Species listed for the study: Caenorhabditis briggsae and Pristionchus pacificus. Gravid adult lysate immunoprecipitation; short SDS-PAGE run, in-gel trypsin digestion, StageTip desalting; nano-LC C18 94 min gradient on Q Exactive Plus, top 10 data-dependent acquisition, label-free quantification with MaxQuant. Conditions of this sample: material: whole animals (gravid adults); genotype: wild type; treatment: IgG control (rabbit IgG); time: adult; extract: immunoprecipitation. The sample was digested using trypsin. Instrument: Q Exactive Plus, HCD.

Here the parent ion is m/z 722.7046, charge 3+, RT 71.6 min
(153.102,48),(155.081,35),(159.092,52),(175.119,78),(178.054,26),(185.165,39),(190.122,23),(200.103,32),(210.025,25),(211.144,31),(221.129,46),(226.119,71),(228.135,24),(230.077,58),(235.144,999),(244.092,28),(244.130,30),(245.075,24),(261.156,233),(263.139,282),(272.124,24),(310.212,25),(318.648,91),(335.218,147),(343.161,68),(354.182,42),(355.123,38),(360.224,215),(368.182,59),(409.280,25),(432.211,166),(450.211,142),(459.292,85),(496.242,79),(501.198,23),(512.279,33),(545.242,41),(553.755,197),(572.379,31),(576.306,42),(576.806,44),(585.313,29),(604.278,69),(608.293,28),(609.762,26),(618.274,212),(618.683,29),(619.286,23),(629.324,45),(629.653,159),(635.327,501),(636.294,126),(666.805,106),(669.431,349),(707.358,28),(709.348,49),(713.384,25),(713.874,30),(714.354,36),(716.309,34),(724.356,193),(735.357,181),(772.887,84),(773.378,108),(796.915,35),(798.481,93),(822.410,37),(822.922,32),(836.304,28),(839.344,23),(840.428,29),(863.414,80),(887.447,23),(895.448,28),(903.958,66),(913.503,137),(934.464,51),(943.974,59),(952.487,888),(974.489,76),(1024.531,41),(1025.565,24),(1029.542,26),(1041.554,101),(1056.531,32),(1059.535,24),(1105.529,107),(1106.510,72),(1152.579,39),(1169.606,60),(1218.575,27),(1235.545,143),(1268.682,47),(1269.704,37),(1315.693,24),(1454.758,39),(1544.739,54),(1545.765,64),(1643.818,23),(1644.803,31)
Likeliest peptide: YVPGASHWVQQDEPIVVNK
Estimated probability: 99%
PTMs: none
Calculated mass: 2165.0906 Da
Error: +0.7 ppm
Cleavages seen: 12 of 18
Matched peaks: 261.156 [y2+], 360.224 [y3+], 459.292 [y4+], 572.379 [y5+], 669.431 [y6+], 335.218 [y6++], 798.481 [y7+], 913.503 [y8+], 1041.554 [y9+], 1169.606 [y10+], 585.313 [y10++], 1268.682 [y11+], 1454.758 [y12+], 952.487 [y17++], 635.327 [y17+++], 263.139 [b2+], 903.958 [b16++], 244.130 [y2-NH3+], 1024.531 [y9-NH3+], 512.279 [y9-H2O++], 1152.579 [y10-NH3+], 576.306 [y10-H2O++], 576.806 [y10-NH3++], 943.974 [y17-NH3++], 235.144 [a2+], 155.081 [PG internal], 211.144 [PI internal], 226.119 [PGA internal], 228.135 [VQ internal], 244.092 [QD internal], 245.075 [DE internal], 310.212 [PIV internal], 409.280 [PIVV internal], 450.211 [PGASH internal], 501.198 [QQDE internal], 159.092 [immonium W]